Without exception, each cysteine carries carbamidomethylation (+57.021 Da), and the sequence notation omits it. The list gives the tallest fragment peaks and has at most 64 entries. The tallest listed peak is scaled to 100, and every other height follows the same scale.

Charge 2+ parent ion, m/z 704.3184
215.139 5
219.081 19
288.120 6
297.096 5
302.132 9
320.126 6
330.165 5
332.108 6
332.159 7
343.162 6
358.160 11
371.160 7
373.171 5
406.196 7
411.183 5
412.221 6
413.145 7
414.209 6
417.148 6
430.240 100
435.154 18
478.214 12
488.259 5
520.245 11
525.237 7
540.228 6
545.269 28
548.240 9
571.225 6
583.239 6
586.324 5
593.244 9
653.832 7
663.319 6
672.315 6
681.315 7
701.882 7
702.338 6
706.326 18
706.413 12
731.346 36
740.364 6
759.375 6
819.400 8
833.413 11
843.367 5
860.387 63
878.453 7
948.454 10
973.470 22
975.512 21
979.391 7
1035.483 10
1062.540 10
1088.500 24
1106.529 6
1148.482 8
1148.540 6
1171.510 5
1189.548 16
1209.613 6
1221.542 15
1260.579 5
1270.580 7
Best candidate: M(+15.99)ATDIEWDPTGR (highly likely, 90%)
Theoretical neutral mass: 1406.6136 Da
Precursor mass error: +6.1 ppm
Matched intensity: 53%
Matched peaks:
- 219.081: b2
- 288.120: int. ATD
- 320.126: b3
- 330.165: int. TDI
- 358.160: int. DIE
- 417.148: b4-H2O
- 430.240: y4
- 435.154: b4
- 520.245: a5
- 545.269: y5
- 548.240: b5
- 672.315: precursor-CH4SO^2+
- 731.346: y6
- 843.367: y7-NH3
- 860.387: y7
- 973.470: y8
- 1088.500: y9
- 1189.548: y10
- 1260.579: y11
Likely interfering peptide: VPFSPTDSSTVLR (2+), giving y8 878.453, y9 975.512, y10 1062.540, y11 1209.613

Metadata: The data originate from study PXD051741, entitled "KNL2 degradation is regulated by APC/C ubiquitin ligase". The sample comes from Arabidopsis thaliana. Sample details: extract: IgG bead affinity purification, in-gel tryptic digest. Protease used: trypsin. MS instrument: maXis.